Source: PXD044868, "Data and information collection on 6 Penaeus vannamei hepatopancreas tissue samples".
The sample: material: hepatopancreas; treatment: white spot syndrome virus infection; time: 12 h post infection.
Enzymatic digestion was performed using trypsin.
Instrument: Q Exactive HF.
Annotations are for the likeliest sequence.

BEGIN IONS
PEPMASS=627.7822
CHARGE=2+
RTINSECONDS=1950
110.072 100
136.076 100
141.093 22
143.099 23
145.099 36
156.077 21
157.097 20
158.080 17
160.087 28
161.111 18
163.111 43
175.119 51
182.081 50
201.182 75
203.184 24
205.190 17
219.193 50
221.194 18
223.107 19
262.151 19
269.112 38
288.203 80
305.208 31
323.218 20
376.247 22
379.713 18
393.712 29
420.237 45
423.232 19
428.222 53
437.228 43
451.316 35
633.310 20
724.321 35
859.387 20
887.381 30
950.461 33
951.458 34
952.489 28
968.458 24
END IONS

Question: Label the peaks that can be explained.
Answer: 182.081 y1, 269.112 y2, 420.237 b1, 724.321 b4, 887.381 b5, 859.387 a5, 136.076 Y immonium

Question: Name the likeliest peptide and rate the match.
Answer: [iTRAQ8plex]-DGSC[Carbamidomethyl]YVSY
Estimated probability: 99%
Lower-ranked matches: none found

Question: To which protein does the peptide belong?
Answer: Putative filamin-A isoform X4 (C7M84_021889, A0A3R7Q393), residues 563 to 570.